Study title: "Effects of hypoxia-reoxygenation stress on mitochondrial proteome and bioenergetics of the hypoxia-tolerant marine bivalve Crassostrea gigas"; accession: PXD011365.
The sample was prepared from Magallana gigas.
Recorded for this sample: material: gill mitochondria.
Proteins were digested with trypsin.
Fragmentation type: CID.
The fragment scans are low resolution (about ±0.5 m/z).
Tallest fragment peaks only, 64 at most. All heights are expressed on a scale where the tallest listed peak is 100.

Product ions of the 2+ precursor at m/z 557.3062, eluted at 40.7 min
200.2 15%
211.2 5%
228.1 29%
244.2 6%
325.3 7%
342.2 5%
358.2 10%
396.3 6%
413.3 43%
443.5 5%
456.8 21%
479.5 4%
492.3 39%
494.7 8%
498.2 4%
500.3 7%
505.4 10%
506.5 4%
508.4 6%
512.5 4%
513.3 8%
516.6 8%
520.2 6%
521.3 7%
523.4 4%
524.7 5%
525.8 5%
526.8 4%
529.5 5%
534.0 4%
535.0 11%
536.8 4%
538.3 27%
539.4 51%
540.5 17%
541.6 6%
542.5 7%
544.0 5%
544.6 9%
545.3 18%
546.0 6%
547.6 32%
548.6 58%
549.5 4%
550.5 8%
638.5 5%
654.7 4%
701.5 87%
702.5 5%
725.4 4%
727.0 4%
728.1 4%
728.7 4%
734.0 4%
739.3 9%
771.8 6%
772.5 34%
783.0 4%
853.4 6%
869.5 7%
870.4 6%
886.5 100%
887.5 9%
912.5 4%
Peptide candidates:
1. NLNAPVFNPK (almost certain, 99%)
Formula: C51H80N14O14
Matched intensity: 58%
Residues whose order the peaks leave open: P5-V6, P9-K10
Fragment assignments: 886.5 (y8); 701.5 (y6); 548.6 (p-18(2+)); 413.3 (b4); 492.3 (b5-18); 772.5 (y7); 228.1 (b2); 200.2 (a2); 358.2 (y3); 505.4 (y4); 887.5 (y8 isotope); 739.3 (b7-17); 325.3 (b3-17); 869.5 (y8-17); 500.3 (y9(2+)); 396.3 (b4-17); 244.2 (y2); 853.4 (b8-17); 342.2 (b3); 211.2 (b2-17); 702.5 (y6 isotope); 506.5 (y4 isotope)